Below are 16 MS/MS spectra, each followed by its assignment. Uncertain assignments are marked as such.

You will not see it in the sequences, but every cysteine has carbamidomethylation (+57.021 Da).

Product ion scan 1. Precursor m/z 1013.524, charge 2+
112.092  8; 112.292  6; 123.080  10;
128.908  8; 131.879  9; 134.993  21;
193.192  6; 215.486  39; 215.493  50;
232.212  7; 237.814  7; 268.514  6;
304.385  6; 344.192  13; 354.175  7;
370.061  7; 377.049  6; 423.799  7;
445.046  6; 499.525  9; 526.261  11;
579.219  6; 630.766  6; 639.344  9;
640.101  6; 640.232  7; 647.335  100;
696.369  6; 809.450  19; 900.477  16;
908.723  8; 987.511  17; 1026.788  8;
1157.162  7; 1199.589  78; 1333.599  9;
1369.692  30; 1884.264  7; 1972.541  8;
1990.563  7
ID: AGSGVATLGLPDSPGVPSNTTK
Certainty: uncertain
Interpreted peaks: 647.335 (y6); 1199.589 (y12); 1369.692 (y14); 809.450 (b10-H2O); 987.511 (y10); 900.477 (y9); 526.261 (b7-H2O); 639.344 (b8-H2O); 354.175 (b5-H2O); 696.369 (b9-H2O)

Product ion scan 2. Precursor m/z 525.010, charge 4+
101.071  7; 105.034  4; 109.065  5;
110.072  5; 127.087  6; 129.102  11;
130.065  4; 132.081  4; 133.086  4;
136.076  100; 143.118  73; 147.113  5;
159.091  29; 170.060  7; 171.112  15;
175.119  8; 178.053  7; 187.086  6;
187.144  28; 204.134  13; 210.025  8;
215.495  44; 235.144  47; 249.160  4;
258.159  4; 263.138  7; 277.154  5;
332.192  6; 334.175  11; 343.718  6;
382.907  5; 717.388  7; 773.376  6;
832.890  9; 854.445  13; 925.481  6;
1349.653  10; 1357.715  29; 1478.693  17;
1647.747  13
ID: GLYVWEDTAHAHGSQLQGK
Certainty: secure
Elemental formula: C93H137N27O29
Explained intensity: 69%
Protein: 3-amino-5-hydroxybenzoic acid synthase (slr1140, P73264)
Taxon: Synechocystis sp.
Interpreted peaks: 136.076 (imm(Y)); 143.118 (a2); 235.144 (internal YV-CO); 159.091 (imm(W)); 1478.693 (y14); 171.112 (b2); 854.445 (y8); 1647.747 (y15-NH3); 204.134 (y2); 334.175 (b3); 129.102 (y1-H2O); 1349.653 (y13); 832.890 (y15 2+); 101.071 (imm(Q)); 717.388 (y7); 263.138 (internal YV); 925.481 (y9); 332.192 (y3); 147.113 (y1); 110.072 (imm(H)); 277.154 (internal LY); 249.160 (internal LY-CO)

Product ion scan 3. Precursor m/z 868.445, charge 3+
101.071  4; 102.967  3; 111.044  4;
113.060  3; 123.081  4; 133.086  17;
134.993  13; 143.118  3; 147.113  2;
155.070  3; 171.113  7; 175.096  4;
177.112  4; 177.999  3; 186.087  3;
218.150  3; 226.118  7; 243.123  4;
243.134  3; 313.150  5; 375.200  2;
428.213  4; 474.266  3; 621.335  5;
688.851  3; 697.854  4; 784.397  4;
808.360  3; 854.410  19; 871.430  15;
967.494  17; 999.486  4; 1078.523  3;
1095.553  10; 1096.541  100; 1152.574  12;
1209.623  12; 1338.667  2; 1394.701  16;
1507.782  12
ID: VRQGPSNDIQGLELPQSYFNAAAK
Certainty: secure
Elemental formula: C114H179N33O37
Explained intensity: 81%
Protein: Phycobiliprotein ApcE (apcE, Q55544)
Taxon: Synechocystis sp.
Interpreted peaks: 1096.541 (y10); 854.410 (b8); 967.494 (b9); 1394.701 (b13); 871.430 (y8); 1152.574 (b11); 1209.623 (y11); 1507.782 (b14); 1095.553 (b10); 226.118 (internal PQ); 171.113 (internal GL); 313.150 (internal PQS); 621.335 (y6); 999.486 (y9); 784.397 (y7); 697.854 (b13 2+); 428.213 (internal QGLE); 101.071 (imm(Q)); 143.118 (internal GL-CO); 243.134 (internal LE); 474.266 (y5); 218.150 (y2); 1078.523 (b10-NH3); 688.851 (b13-H2O 2+); 186.087 (internal QG); 147.113 (y1); 1338.667 (y12)

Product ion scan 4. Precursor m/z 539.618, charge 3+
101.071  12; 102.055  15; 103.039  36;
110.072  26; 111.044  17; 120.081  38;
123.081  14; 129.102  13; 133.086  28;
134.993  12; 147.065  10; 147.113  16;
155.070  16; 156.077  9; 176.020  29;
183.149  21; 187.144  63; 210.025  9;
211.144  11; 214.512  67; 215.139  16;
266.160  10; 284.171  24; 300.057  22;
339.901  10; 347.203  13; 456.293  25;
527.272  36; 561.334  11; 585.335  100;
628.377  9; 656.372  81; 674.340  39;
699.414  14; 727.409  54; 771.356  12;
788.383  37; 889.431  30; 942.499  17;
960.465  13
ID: RLSVEAATNFGWHK via the M+1 peak
Certainty: probable
Elemental formula: C73H110N22O20
Explained intensity: 59%
Interpreted peaks: 585.335 (b5); 656.372 (b6); 727.409 (b7); 674.340 (y5); 120.081 (imm(F)); 788.383 (y6); 527.272 (y4); 889.431 (y7); 110.072 (imm(H)); 456.293 (b4); 284.171 (y2); 942.499 (b9); 147.113 (y1); 102.055 (imm(E)); 699.414 (a7); 960.465 (y8); 129.102 (y1-H2O); 771.356 (y6-NH3); 266.160 (y2-H2O); 628.377 (a6)

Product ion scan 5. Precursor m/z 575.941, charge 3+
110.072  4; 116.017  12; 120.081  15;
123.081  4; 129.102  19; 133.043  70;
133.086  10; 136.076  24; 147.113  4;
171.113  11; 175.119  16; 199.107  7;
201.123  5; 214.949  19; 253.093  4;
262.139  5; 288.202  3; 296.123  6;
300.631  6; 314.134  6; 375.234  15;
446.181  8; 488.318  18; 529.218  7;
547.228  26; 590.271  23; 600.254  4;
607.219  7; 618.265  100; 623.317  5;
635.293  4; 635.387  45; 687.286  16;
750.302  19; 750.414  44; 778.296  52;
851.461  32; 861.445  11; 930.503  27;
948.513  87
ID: RCETACPTDFLSIR
Certainty: secure
Elemental formula: C71H116N22O24S2
Explained intensity: 81%
Protein: Photosystem I iron-sulfur center (psaC, P32422)
Taxon: Synechocystis sp.
Interpreted peaks: 618.265 (b5); 948.513 (y8); 133.043 (imm(C(cam))); 778.296 (b6); 635.387 (y5); 750.414 (y6); 851.461 (y7); 930.503 (y8-H2O); 547.228 (b4); 590.271 (a5); 750.302 (a6); 488.318 (y4); 175.119 (y1); 375.234 (y3); 120.081 (imm(F)); 171.113 (internal PT-CO); 446.181 (b3); 199.107 (internal PT); 529.218 (b4-H2O); 300.631 (b5-H2O 2+); 296.123 (internal PTD-H2O); 314.134 (internal PTD); 201.123 (internal LS); 600.254 (b5-H2O); 288.202 (y2)

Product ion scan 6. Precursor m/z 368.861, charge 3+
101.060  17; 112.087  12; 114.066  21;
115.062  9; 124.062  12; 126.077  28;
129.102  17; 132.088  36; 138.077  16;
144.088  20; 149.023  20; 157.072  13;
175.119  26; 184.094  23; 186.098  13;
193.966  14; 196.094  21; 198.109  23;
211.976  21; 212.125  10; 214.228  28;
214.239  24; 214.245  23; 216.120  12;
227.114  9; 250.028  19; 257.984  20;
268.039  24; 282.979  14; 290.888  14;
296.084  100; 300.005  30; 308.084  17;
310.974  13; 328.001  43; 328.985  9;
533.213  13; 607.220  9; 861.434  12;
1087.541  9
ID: SRCEQIRR
Certainty: probable
Elemental formula: C42H77N19O14S
Explained intensity: 9%
Protein: Chaperonin GroEL 1 (groEL1, Q05972)
Taxon: Synechocystis sp.
Interpreted peaks: 175.119 (y1); 533.213 (b4); 112.087 (imm(R-NH3)); 861.434 (y6); 227.114 (b2-NH3)

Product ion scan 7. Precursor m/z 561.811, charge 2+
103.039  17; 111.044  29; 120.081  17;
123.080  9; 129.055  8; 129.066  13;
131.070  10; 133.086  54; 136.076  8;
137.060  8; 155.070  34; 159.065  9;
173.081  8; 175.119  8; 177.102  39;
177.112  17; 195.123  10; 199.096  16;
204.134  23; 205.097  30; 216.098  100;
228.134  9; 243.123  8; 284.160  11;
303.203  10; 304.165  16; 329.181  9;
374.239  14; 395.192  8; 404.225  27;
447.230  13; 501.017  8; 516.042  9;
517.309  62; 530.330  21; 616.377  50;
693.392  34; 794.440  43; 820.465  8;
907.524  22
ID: TNITYGVAVGK
Certainty: secure
Elemental formula: C50H83N13O16
Explained intensity: 35%
Protein: Slr0876 protein (slr0876, P73556)
Taxon: Synechocystis sp.
Interpreted peaks: 216.098 (b2); 794.440 (y8); 693.392 (y7); 204.134 (y2); 907.524 (y9); 530.330 (y6); 374.239 (y4); 303.203 (y3); 329.181 (b3); 228.134 (internal GVA); 136.076 (imm(Y))

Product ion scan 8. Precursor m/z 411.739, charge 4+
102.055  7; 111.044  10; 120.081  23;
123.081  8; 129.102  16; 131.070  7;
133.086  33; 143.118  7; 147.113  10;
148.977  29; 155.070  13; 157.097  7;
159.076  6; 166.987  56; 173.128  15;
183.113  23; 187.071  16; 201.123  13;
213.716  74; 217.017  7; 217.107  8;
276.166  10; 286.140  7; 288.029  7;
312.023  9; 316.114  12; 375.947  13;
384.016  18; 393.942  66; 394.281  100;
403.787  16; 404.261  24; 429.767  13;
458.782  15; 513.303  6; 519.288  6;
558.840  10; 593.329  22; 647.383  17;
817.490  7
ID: VGEEISIVGIKDTRK
Certainty: secure
Elemental formula: C71H126N20O24
Explained intensity: 16%
Protein: Elongation factor Tu (tuf, P74227)
Taxon: Synechocystis sp.
Interpreted peaks: 404.261 (y3); 647.383 (y5); 129.102 (a2); 458.782 (y8 2+); 147.113 (y1); 558.840 (y10 2+); 286.140 (b3); 817.490 (y7); 102.055 (imm(E)); 157.097 (b2); 519.288 (y4)

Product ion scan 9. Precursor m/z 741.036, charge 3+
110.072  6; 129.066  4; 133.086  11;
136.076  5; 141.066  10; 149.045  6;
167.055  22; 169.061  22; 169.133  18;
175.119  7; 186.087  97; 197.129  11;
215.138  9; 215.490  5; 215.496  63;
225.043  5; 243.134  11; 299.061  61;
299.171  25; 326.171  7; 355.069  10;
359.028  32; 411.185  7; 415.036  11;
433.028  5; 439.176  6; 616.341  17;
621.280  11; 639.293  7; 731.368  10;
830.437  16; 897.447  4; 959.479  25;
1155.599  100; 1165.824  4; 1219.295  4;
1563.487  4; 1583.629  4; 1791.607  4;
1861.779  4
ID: GQLEPGM[Oxidation]HSIPVEVDQEIAR
Certainty: probable
Elemental formula: C94H153N27O33S
Explained intensity: 59%
Protein: Adenosylhomocysteinase (ahcY, P74008)
Taxon: Synechocystis sp.
Interpreted peaks: 1155.599 (y10); 186.087 (b2); 959.479 (y8); 299.171 (b3); 169.061 (b2-NH3); 169.133 (internal PV-CO); 616.341 (y5); 830.437 (y7); 197.129 (internal PV); 243.134 (internal LE); 731.368 (y6); 215.138 (internal LE-CO); 326.171 (internal PVE); 175.119 (y1); 411.185 (b4-NH3); 639.293 (internal PGM[Oxidation]HSI); 110.072 (imm(H)); 439.176 (internal PGM[Oxidation]H); 897.447 (y16 2+)

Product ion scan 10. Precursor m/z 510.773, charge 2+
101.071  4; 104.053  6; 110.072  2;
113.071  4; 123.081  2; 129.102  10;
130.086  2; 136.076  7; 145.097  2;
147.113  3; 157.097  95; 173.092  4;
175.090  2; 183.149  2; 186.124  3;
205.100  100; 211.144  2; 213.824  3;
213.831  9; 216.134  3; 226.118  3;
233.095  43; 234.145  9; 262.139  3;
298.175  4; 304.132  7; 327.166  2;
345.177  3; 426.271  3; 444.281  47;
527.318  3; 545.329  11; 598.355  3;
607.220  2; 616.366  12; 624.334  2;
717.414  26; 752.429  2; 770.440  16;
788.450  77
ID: TMATATPLSK
Certainty: secure
Elemental formula: C43H77N11O15S
Explained intensity: 73%
Protein: phosphoglycerate mutase (2,3-diphosphoglycerate-dependent) (sll0395, Q55734)
Taxon: Synechocystis sp.
Interpreted peaks: 205.100 (a2); 788.450 (y8); 444.281 (y4); 233.095 (b2); 717.414 (y7); 770.440 (y8-H2O); 616.366 (y6); 545.329 (y5); 129.102 (y1-H2O); 234.145 (y2); 304.132 (b3); 104.053 (imm(M)); 298.175 (internal PLS); 173.092 (internal AT); 426.271 (y4-H2O); 598.355 (y6-H2O); 147.113 (y1); 216.134 (y2-H2O); 345.177 (internal ATAT); 527.318 (y5-H2O); 145.097 (internal AT-CO); 130.086 (y1-NH3); 211.144 (internal PL); 183.149 (internal PL-CO)

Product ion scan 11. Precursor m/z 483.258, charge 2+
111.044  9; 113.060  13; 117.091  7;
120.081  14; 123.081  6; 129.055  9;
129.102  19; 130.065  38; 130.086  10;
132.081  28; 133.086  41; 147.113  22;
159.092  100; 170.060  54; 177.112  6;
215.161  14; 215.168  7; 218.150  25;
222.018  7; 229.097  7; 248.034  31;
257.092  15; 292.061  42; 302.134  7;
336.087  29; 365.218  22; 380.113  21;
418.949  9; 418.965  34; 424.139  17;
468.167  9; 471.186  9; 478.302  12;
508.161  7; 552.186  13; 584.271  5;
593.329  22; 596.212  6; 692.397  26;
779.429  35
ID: WSVDLFAK
Certainty: secure
Elemental formula: C47H68N10O12
Explained intensity: 39%
Protein: Alpha-1,4 glucan phosphorylase (glgP, P73546)
Taxon: Synechocystis sp.
Interpreted peaks: 159.092 (imm(W)); 779.429 (y7); 692.397 (y6); 218.150 (y2); 593.329 (y5); 365.218 (y3); 147.113 (y1); 129.102 (y1-H2O); 120.081 (imm(F)); 478.302 (y4); 130.086 (y1-NH3); 302.134 (internal SVD)

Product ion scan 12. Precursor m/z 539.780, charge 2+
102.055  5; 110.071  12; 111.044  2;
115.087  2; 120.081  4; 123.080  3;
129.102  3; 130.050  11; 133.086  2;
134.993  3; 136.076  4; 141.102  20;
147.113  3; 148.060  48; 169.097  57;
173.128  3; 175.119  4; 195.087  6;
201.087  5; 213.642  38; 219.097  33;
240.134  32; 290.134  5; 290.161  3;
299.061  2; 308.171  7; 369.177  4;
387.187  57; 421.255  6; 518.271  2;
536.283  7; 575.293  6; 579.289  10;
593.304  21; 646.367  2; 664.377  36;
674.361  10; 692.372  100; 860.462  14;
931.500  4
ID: HGLLDGVPAAE
Certainty: secure
Elemental formula: C47H75N13O16
Explained intensity: 86%
Protein: Sll1106 protein (sll1106, P74720)
Taxon: Synechocystis sp.
Interpreted peaks: 692.372 (b7); 387.187 (y4); 169.097 (internal PA); 148.060 (y1); 664.377 (a7); 219.097 (y2); 240.134 (internal PAA); 593.304 (b6); 141.102 (internal PA-CO); 860.462 (b9); 110.071 (imm(H)); 130.050 (y1-H2O); 674.361 (b7-H2O); 308.171 (b3); 536.283 (b5); 421.255 (b4); 575.293 (b6-H2O); 195.087 (b2); 201.087 (y2-H2O); 102.055 (imm(E)); 290.134 (y3); 931.500 (b10); 369.177 (y4-H2O); 290.161 (b3-H2O); 518.271 (b5-H2O)

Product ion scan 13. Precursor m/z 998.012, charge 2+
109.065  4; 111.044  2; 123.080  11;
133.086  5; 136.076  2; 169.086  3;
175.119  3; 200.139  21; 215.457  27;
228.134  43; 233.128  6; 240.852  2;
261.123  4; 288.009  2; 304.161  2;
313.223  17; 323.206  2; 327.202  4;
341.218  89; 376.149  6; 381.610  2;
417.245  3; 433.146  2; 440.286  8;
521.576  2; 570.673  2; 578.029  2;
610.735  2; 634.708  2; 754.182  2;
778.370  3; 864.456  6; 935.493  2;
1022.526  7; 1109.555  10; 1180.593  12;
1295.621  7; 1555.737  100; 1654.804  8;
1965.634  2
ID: NLLVPYDASSAGNYLIER
Certainty: secure
Elemental formula: C89H139N23O29
Explained intensity: 83%
Protein: Slr0670 protein (slr0670, P72937)
Taxon: Synechocystis sp.
Interpreted peaks: 1555.737 (y14); 341.218 (b3); 228.134 (b2); 200.139 (a2); 313.223 (a3); 1180.593 (y11); 1109.555 (y10); 440.286 (b4); 1654.804 (y15); 1295.621 (y12); 1022.526 (y9); 233.128 (internal PY-CO); 864.456 (y7); 376.149 (internal PYD); 261.123 (internal PY); 417.245 (y3); 175.119 (y1); 778.370 (y14 2+); 323.206 (b3-H2O); 304.161 (y2); 935.493 (y8); 136.076 (imm(Y))

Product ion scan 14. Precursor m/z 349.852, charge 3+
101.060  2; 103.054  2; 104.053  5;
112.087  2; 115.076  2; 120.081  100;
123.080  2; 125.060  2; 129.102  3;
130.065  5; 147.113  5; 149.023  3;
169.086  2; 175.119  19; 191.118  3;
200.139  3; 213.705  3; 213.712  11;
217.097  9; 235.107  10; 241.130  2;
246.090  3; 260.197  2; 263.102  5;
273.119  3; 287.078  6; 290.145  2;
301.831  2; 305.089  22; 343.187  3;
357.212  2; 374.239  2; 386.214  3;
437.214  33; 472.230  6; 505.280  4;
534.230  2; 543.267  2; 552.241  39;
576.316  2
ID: none found

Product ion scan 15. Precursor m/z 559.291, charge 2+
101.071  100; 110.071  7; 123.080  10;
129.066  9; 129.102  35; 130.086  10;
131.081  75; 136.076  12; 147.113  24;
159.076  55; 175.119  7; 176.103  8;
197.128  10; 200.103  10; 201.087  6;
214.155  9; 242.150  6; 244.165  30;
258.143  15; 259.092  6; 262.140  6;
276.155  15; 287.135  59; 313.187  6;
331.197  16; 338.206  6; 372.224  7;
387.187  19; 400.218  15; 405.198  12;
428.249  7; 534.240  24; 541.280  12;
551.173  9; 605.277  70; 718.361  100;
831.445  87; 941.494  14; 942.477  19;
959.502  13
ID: SAQILAEEEK
Certainty: secure
Elemental formula: C47H80N12O19
Explained intensity: 85%
Protein: ATP synthase subunit b (atpF, P27181)
Taxon: Synechocystis sp.
Interpreted peaks: 718.361 (y6); 101.071 (imm(Q)); 831.445 (y7); 131.081 (a2); 605.277 (y5); 287.135 (b3); 159.076 (b2); 129.102 (y1-H2O); 534.240 (y4); 147.113 (y1); 942.477 (y8-NH3); 387.187 (y3-H2O); 276.155 (y2); 400.218 (b4); 258.143 (y2-H2O); 941.494 (y8-H2O); 959.502 (y8); 405.198 (y3); 200.103 (internal AQ); 130.086 (y1-NH3); 214.155 (internal QI-CO); 372.224 (a4); 242.150 (internal QI); 259.092 (internal EE); 313.187 (internal AQI); 201.087 (internal AE)

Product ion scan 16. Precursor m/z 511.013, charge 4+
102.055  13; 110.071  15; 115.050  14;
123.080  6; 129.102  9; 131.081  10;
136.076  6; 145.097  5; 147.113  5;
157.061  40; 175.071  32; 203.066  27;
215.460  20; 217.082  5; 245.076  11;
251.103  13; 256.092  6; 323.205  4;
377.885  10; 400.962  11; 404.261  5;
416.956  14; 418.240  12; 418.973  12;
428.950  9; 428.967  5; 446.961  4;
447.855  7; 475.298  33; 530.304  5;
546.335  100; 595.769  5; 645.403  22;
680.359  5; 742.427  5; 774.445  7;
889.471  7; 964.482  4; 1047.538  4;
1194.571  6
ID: SDTAGIHGAALGTDEVAATRK
Certainty: secure
Elemental formula: C84H141N27O32
Explained intensity: 57%
Protein: Transketolase (tktA, P73282)
Taxon: Synechocystis sp.
Interpreted peaks: 546.335 (y5); 475.298 (y4); 175.071 (a2); 203.066 (b2); 645.403 (y6); 110.071 (imm(H)); 102.055 (imm(E)); 245.076 (internal DE); 129.102 (y1-H2O); 889.471 (y8); 774.445 (y7); 147.113 (y1); 217.082 (internal DT); 404.261 (y3); 680.359 (y14 2+); 1047.538 (y10); 323.205 (y6 2+)

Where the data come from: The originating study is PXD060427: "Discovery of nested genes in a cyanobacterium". The sample was obtained from Synechocystis sp. PCC 6803. Proteolysis was carried out with trypsin. The data come from Q Exactive HF. The peak lists were processed by MaxQuant, which moves fragments of known charge to their 1+ m/z.